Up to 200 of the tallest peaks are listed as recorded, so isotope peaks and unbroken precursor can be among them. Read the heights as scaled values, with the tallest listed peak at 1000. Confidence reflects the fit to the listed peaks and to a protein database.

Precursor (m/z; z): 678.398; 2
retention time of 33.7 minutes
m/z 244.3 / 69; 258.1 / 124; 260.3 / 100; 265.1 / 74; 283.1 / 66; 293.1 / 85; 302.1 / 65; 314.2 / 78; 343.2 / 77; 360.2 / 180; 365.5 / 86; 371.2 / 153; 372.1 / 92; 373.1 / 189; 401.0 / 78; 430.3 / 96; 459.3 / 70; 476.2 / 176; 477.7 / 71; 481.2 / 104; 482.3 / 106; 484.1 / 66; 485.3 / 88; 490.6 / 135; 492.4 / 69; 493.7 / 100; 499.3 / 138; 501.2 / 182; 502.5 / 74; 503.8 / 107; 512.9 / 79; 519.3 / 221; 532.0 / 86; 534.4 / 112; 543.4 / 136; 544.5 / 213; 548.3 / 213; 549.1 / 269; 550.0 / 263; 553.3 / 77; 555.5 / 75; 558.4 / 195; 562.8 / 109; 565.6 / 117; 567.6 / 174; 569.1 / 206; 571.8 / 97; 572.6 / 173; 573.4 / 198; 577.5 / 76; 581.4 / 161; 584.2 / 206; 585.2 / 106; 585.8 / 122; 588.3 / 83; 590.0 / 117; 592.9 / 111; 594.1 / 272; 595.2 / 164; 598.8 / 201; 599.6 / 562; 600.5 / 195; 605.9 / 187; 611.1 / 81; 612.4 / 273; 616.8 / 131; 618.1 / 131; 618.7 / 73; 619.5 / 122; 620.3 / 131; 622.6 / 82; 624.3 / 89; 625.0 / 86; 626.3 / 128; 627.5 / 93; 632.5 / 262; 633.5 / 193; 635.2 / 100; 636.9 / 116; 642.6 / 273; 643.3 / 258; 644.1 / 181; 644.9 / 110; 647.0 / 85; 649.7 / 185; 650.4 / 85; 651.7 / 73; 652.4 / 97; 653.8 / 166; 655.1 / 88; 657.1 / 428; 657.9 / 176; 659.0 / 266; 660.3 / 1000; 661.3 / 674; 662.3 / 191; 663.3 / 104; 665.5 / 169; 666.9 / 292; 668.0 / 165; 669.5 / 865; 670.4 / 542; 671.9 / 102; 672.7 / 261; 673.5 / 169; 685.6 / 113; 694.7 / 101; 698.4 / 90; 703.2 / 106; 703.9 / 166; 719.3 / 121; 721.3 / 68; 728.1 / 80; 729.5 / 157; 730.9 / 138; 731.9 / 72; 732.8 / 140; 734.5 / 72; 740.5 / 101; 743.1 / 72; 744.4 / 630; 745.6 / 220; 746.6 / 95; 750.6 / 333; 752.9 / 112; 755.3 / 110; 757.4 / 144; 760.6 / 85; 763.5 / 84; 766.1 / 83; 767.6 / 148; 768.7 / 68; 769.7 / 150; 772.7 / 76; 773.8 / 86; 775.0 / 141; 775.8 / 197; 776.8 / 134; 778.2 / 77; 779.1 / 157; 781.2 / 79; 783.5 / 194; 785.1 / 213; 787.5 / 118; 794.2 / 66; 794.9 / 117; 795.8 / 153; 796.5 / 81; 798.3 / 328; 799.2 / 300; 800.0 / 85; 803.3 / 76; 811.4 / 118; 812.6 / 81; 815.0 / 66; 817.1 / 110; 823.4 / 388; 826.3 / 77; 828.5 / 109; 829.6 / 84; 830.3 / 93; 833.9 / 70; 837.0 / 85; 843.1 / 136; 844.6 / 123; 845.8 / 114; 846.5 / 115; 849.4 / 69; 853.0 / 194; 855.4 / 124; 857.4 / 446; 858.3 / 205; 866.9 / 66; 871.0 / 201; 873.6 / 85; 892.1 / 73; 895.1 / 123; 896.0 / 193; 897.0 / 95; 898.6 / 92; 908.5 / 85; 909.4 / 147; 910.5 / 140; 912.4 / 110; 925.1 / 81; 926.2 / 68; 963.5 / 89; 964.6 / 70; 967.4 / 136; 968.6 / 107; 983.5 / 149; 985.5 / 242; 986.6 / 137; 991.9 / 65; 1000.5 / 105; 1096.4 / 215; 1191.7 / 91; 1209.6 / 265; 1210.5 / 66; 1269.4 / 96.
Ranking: {"SVALQLADGQILK": 0.99}
Calculated monoisotopic mass: 1354.7820 Da
Intensity explained: 15%
Cleavages seen: 8 of 12
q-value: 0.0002
Protein match: Elongator complex protein 1 (ELP1, A0A9L0RD68)
Location: 568-580
Protein's organism: Equus caballus
Precursor neutral mass: 1354.781 Da
Order not fixed by the main ion series: S1-A3, A7-D8
Annotated peaks: b3 at 258.1, a4 at 343.2, b4 at 371.2, b5-18 at 481.2, b5 at 499.3, b6 at 612.4, p-18^2+ at 669.5, y7 at 744.4, y7 13C at 745.6, b8 at 798.3, b9 at 855.4, y8 at 857.4, y8 13C at 858.3, b10 at 983.5, y9 at 985.5, y9 13C at 986.6, b12 at 1209.6, b12 13C at 1210.5

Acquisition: The origin of the sample is Equus caballus. Proteolytic enzyme: trypsin. Analysis was carried out on Orbitrap Fusion. The fragment scans are low resolution (about ±0.5 m/z).